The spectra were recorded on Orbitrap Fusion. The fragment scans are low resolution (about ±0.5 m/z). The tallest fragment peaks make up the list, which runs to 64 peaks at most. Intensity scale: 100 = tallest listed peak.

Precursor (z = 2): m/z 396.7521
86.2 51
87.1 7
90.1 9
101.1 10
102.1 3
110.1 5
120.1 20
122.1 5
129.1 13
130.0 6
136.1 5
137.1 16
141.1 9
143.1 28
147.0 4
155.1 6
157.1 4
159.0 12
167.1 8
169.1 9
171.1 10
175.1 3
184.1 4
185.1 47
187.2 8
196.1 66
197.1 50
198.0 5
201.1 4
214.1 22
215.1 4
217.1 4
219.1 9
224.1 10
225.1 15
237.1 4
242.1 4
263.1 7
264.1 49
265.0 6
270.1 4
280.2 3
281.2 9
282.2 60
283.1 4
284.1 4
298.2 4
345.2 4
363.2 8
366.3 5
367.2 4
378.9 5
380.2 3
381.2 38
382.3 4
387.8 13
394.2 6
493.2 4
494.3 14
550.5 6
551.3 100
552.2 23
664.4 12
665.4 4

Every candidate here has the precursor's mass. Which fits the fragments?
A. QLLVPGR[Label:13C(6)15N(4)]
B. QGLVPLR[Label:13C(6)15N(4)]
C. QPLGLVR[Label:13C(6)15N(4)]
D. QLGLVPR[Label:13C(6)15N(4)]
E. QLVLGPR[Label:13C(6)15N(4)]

Answer: D
Matched b and y ions per candidate: 5 for A, 4 for B, 3 for C, 7 for D and 5 for E.

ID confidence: almost certain
Explained peaks:
- 551.3: y5
- 282.2: y2
- 86.2: Imm-L/I
- 264.1: y2-H2O
- 185.1: y1
- 381.2: y3
- 552.2: y5 iso1
- 214.1: a2
- 225.1: b2-NH3
- 494.3: y4
- 387.8: prec-H2O^2
- 664.4: y6
- 224.1: b2-H2O
- 101.1: a1
- 281.2: b3-H2O
- 363.2: y3-H2O
- 167.1: y1-H2O
- 394.2: b4-H2O
- 493.2: b5-H2O
- 242.1: b2
- 665.4: y6 iso1
- 382.3: y3 iso1